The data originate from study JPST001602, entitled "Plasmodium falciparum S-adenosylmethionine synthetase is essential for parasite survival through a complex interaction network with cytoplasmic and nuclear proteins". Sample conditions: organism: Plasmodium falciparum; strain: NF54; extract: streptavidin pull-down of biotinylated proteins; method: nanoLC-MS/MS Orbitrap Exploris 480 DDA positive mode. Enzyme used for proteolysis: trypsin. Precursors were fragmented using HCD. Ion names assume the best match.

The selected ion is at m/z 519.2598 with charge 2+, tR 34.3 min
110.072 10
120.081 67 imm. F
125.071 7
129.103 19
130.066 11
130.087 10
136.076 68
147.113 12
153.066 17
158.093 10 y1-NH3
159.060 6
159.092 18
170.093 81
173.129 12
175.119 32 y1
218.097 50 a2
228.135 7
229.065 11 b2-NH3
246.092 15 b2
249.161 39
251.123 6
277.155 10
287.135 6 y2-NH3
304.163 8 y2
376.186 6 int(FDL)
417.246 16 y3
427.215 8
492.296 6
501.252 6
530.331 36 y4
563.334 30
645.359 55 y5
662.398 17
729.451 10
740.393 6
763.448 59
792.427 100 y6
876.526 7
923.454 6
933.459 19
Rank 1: NMFDLIER (confidence 0.99)
Modified residues: none; Molecular formula: C45H72N12O14S; Calculated mass: 1036.5012 Da; Backbone bonds with an ion: 6 of 7; Measured neutral mass: 1036.505 Da; Stretches of unproven order: N1-M2